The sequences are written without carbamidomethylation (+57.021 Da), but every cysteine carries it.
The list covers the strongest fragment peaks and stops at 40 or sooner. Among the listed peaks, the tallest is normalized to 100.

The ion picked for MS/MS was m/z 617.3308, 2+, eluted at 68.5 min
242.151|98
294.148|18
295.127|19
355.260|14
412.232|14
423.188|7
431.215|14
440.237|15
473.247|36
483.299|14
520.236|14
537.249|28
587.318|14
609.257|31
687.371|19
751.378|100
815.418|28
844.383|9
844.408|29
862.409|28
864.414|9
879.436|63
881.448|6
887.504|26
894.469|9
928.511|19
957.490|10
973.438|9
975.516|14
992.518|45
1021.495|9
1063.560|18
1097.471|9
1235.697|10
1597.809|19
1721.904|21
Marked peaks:
b3	242.15
y2	294.15
y3	423.19
y7-H2O++	431.22
b5	483.30
y4	537.25
y6-CH4SO	687.37
y6	751.38
y7-NH3	862.41
y7	879.44
y8	992.52
y9	1063.56
Rank 1: GLALQTINEM(+15.99)K
Confidence in the match: 99%
Molecular formula: C52H92N14O18S | Theoretical neutral mass: 1232.6435 Da | Error: +2.9 ppm | Explained intensity: 53% | Bond coverage: 7 of 10 | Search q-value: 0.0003

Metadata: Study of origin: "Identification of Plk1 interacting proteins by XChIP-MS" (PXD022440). The sample is from Xenopus laevis. Conditions of this sample: material: chromatin immunoprecipitate from sperm nuclei replicated in egg extract; extract: formaldehyde cross-linked chromatin immunoprecipitation, in-gel tryptic digest. Digestion was done with trypsin. Instrument | TripleTOF 4600.